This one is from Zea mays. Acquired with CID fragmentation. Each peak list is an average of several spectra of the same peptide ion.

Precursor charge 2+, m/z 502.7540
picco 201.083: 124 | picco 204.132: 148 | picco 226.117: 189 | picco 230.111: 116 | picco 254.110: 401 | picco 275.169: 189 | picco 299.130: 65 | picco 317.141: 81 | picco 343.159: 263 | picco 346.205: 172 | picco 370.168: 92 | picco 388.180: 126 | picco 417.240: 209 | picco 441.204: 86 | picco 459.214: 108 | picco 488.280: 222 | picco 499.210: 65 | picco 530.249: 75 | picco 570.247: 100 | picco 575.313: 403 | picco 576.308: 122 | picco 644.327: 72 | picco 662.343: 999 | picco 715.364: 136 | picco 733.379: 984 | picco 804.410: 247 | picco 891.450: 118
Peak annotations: 204.13 [y2 +GK]; 275.17 [y3 +A]; 346.21 [y4 +A]; 417.24 [y5 +A]; 488.28 [y6 +A]; 575.31 [y7 +S]; 662.34 [y8 +S]; 733.38 [y9 +A]; 804.41 [y10 +A]; 891.45 [y11 +S]; 201.08 [b2 +(+42.01)-AS]; 343.16 [b4 +AA]; 644.33 [y8-H2O]; 715.36 [y9-H2O]; 254.11 [b3-H2O]; 499.21 [b6-H2O]; 570.25 [b7-H2O]; 230.11 [int SAA]; 317.14 [int SAAS]; 576.31 [y7 13C]
Putative IDs:
  (+42.01)-ASAASSAAAAGK - confident
PTMs: acetylation on the N-terminus
Calculated mass: 1003.4934 Da
Explained intensity: 87%
Backbone bonds with an ion: 10 of 11